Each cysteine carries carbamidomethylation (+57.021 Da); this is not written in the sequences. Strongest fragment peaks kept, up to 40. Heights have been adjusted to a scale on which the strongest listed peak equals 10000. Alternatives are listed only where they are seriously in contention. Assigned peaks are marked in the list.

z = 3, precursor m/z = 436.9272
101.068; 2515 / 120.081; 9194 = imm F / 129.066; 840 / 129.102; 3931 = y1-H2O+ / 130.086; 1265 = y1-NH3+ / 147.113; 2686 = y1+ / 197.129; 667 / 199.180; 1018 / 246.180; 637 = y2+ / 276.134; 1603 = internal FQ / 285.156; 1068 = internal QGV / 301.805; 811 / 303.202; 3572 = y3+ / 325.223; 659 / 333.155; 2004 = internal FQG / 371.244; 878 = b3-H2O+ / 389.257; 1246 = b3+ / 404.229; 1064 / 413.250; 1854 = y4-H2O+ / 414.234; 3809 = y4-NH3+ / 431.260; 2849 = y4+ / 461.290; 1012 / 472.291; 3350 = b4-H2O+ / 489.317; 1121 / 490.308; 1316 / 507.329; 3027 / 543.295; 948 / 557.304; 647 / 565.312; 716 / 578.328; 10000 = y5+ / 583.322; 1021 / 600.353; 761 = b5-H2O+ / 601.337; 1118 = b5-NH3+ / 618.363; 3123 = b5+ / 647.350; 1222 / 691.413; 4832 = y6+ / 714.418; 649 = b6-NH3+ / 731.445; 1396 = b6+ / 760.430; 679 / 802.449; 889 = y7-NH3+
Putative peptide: KLFTQLFQGVK
Probability correct: 0.99
Modifications: none; Precursor error: -0.3 ppm; Bonds covered: 7 of 10; Protein match: Uncharacterized protein (SMACR_00634, A0A8S8ZTG5); Protein positions: 393-403

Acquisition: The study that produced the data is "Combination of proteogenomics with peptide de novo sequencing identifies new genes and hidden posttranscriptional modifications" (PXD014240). The sample derives from Sordaria macrospora. Sample conditions: strain: R19027 (wild type); genotype: wild type; genome: PRJNA391581; material: mycelium; time: 7 days; medium: BMM liquid medium; method: trypsin digestion, pH 8. Enzyme: trypsin.